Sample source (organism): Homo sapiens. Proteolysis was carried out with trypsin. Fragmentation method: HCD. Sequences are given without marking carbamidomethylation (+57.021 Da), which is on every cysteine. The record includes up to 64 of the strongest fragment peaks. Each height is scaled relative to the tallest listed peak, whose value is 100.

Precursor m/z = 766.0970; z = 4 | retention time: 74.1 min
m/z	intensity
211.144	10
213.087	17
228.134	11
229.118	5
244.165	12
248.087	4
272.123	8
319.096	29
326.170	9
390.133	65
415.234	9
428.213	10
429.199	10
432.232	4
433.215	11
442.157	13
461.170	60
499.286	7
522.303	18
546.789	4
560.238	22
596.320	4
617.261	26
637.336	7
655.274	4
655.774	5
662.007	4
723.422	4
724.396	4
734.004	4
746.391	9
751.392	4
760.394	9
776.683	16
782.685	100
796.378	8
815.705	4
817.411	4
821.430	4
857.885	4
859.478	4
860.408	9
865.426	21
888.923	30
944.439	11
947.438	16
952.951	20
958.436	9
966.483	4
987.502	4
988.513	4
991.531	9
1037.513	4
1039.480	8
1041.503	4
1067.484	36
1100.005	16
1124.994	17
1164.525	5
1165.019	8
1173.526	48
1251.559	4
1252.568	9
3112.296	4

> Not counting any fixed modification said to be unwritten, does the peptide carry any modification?
Yes; acetylation on the N-terminus and oxidation on M1.

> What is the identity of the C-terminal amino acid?
That is arginine (R).

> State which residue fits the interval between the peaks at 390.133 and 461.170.
Measured gap 71.037 versus residue mass 71.037: a match to alanine (A).

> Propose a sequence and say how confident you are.
(+42.01)-M(+15.99)EAAVGVPDGGDQGGAGPREDATPMDAYLR
Confidence: almost certain

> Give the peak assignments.
y23^3+ (782.685); b3 (390.133); b4 (461.170); y23^2+ (1173.526); y21^2+ (1067.484); y17^2+ (888.923); b2 (319.096); b6 (617.261); b5 (560.238); y7 (865.426); y18^2+ (952.951); y4 (522.303); int PD (213.087); y22^2+ (1124.994); int PDGGD (442.157); y18-NH3^2+ (944.439); y7^2+ (433.215); int AVG (228.134); y16^2+ (860.408); y14^2+ (796.378); y23-NH3^2+ (1165.019); int EAA (272.123); y5 (637.336); y23-H2O^2+ (1164.525); y24^3+ (815.705); y25^2+ (1251.559); y9 (1037.513)